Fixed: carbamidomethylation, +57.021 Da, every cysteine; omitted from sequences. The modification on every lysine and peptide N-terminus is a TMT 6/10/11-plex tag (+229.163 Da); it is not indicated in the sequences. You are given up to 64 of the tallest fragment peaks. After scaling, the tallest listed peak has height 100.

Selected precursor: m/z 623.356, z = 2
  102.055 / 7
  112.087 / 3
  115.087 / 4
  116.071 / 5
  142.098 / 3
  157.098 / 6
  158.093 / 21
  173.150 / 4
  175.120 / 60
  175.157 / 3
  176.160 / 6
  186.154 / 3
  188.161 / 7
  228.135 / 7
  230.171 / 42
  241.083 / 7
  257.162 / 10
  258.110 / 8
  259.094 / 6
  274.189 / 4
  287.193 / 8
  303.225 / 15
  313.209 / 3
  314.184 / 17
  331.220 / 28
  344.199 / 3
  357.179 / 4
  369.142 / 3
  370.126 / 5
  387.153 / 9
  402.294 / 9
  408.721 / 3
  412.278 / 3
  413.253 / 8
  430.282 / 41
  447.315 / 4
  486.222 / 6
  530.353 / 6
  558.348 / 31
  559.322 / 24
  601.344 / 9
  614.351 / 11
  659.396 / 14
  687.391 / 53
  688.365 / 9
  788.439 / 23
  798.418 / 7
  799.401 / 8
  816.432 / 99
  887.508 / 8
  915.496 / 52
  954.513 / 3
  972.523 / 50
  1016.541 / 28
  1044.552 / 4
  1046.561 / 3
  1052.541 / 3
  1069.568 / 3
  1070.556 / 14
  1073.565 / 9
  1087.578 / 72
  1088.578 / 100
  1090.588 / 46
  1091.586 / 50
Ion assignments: 102.055 imm(E) | 112.087 imm(R-NH3) | 157.098 internal-VG | 158.093 y1-NH3 | 175.120 y1 | 228.135 internal-VQ | 230.171 intact tag | 241.083 internal-EE-H2O | 257.162 y2-NH3 | 258.110 internal-QE | 259.094 internal-EE | 274.189 y2 | 303.225 a1 | 314.184 y3-NH3 | 331.220 b1 | 357.179 internal-VQE | 369.142 internal-QEE-H2O | 387.153 internal-QEE | 402.294 a2 | 412.278 b2-H2O | 413.253 y4-NH3 | 486.222 internal-VQEE | 530.353 a3 | 558.348 b3 | 559.322 y5 | 614.351 parent-H2O++ | 659.396 a4 | 687.391 b4 | 688.365 y6 | 788.439 a5 | 798.418 b5-H2O | 799.401 b5-NH3 | 816.432 b5 | 887.508 a6 | 915.496 b6 | 954.513 b7-H2O | 972.523 b7
Proposed sequence: TVQEEVGVR (99%)
Modifications: only the fixed ones
Monoisotopic mass: 1244.6928 Da
Matched intensity: 60%
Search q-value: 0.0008
Source protein: Peptidase M42 family protein (Dhaf_2766, B8FX71)
Observed mass: 1244.697 Da

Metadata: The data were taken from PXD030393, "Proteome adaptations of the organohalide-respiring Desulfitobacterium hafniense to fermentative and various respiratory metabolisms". Material from Desulfitobacterium hafniense DCB-2 was analysed. Sample conditions: strain: DCB-2; material: cells; extract: OFF-Gel peptide fraction; fraction: 02. The digest was prepared with trypsin. Setup: Orbitrap Fusion Lumos, HCD.